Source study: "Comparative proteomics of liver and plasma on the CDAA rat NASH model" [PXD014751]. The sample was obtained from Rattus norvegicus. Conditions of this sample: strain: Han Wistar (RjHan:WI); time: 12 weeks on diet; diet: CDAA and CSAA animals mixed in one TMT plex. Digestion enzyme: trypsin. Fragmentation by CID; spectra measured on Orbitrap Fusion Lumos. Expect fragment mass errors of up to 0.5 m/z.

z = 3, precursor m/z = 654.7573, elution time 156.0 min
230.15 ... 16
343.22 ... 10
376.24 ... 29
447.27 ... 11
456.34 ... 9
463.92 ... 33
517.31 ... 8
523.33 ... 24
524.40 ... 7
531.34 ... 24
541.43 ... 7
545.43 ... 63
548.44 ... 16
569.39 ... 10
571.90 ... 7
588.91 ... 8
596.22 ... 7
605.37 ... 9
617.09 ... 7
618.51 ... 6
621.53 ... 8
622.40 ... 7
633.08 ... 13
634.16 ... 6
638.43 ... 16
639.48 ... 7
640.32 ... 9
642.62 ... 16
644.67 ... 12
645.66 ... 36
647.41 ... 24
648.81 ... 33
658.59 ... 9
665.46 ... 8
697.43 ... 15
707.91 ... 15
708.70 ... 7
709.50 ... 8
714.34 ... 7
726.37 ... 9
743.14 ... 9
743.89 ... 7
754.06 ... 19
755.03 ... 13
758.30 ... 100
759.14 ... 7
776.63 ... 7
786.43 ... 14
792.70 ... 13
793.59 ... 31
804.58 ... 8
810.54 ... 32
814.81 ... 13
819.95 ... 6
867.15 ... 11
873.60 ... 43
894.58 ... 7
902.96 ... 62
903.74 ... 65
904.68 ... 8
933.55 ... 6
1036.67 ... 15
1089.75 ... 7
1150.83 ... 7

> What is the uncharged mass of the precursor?
Using (m/z − 1.00728) × 3, the mass is 1961.250 Da.

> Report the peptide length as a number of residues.
The peptide is 11 residues long.

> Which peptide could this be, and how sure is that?
(tmt)-LLLK(tmt)YPEVTAK(tmt) [0.99]

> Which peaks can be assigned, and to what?
343.22 → b1
376.24 → y1
447.27 → y2
456.34 → b2
463.92 → b4++
531.34 → y3-NH3
545.43 → b5++
548.44 → y3
569.39 → b3
647.41 → y4
648.81 → prec-H2O+++
658.59 → b7++
697.43 → y8++
707.91 → b8++
754.06 → y9++
758.30 → b9++
776.63 → y5
810.54 → y10++
873.60 → y6
1036.67 → y7
1089.75 → b5

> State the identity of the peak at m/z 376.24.
m/z 376.24: y1, the last residue (K), charge 1+.

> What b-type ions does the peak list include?
b1, b2, b3, b4, b5, b7, b8 and b9.